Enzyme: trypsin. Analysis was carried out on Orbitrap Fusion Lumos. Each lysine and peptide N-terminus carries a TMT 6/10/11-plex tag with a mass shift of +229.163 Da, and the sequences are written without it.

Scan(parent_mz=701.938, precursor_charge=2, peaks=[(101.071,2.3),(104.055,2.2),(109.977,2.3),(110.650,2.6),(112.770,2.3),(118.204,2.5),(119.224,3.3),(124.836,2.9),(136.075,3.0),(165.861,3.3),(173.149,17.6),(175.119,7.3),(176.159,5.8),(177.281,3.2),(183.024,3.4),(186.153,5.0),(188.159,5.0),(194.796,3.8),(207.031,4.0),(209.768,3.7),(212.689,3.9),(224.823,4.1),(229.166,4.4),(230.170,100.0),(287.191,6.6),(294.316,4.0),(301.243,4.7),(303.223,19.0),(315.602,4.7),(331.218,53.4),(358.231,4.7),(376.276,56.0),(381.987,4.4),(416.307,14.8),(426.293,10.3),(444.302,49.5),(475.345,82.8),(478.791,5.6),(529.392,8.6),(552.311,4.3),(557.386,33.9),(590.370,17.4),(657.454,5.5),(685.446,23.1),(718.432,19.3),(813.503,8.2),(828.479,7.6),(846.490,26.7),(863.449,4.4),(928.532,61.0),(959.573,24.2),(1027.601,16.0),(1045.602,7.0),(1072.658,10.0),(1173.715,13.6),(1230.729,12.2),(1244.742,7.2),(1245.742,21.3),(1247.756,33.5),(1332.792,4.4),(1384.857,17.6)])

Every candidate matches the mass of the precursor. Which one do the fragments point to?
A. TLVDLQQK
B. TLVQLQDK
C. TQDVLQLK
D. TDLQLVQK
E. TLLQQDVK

Select E (TLLQQDVK). The number of matched b and y ions is 6 for A, 6 for B, 4 for C, 4 for D and 14 for E.

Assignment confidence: 0.99
Marked peaks: 101.071 = imm(Q), 230.170 = whole tag, 303.223 = a1, 331.218 = b1, 376.276 = y1, 416.307 = a2, 426.293 = b2-H2O, 444.302 = b2, 475.345 = y2, 529.392 = a3, 557.386 = b3, 590.370 = y3, 657.454 = a4, 685.446 = b4, 718.432 = y4, 813.503 = b5, 828.479 = y5-H2O, 846.490 = y5, 928.532 = b6, 959.573 = y6, 1027.601 = b7, 1072.658 = y7